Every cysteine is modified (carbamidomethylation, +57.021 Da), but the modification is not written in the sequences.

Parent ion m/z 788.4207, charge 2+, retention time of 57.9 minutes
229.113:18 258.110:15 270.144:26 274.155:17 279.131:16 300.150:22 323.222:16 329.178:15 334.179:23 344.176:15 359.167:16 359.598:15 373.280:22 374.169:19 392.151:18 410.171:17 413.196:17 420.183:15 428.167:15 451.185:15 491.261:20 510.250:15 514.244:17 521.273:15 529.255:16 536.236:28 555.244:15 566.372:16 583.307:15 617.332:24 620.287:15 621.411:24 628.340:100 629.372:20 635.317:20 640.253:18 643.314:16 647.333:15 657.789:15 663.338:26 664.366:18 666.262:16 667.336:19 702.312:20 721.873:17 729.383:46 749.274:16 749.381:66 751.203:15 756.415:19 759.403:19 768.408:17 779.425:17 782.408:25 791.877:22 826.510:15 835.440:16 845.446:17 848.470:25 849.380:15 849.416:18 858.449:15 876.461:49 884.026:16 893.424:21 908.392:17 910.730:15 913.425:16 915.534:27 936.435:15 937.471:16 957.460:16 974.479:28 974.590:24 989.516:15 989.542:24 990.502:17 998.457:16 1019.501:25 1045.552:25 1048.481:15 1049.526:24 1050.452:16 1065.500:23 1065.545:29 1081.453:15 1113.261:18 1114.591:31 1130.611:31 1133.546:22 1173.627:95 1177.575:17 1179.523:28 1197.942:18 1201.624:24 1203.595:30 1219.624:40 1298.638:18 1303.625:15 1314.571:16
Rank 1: GVSLTELFTPEQVR
Confidence: high, 90%
Mods: none
Calculated monoisotopic mass: 1574.8304 Da
Matched intensity: 16%
Observed mass: 1574.827 Da
Fragment matches: y5 (628.340) | y6 (729.383) | y7 (876.461) | y8 (989.542) | y10 (1219.624) | b10 (1045.552) | y7-H2O (858.449) | y10-H2O (1201.624) | prec-H2O^2+ (779.425)

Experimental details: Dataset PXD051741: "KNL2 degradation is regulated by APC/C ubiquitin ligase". Species sampled: Arabidopsis thaliana. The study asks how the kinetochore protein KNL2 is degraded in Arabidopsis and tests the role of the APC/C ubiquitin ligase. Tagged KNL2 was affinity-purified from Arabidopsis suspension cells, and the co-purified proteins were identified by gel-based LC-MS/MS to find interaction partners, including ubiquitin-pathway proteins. Recorded for this sample: extract: IgG bead affinity purification, in-gel tryptic digest. The proteins underwent trypsin digestion. Source instrument: maXis.